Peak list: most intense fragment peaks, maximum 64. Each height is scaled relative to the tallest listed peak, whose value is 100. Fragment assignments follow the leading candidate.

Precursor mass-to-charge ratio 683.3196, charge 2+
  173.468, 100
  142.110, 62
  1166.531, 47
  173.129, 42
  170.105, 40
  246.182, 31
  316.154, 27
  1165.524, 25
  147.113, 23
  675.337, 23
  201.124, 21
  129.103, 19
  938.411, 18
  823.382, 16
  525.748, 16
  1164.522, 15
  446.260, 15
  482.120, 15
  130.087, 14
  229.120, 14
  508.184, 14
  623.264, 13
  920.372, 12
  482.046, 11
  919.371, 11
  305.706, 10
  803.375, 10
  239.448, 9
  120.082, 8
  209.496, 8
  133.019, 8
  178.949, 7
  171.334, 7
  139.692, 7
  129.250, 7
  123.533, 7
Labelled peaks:
a2	173.129
y2	246.182
TDV internal	316.154
y9	1165.524
y1	147.113
b2	201.124
y1-H2O	129.103
y1-NH3	130.087
Possible identities: {"ISQEERC(+58.01)TDVK": 0.90}
Calculated monoisotopic mass: 1364.6242 Da
Error: +0.3 ppm
Intensity explained: 28%
Bonds covered: 3 of 10
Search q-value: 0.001
Protein match: Isoform 4 of Small ribosomal subunit protein eS24 (RPS24, P62847-4)
Protein's organism: Homo sapiens
Observed mass: 1364.625 Da

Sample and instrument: The analysed material came from Homo sapiens. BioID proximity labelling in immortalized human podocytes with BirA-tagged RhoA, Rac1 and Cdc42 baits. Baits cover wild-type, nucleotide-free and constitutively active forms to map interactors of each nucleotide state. The sample: material: immortalized podocytes, streptavidin pulldown; treatment: BioID bait Rac1; genotype: wild type. Digestion: trypsin. Which instrument? Orbitrap Fusion.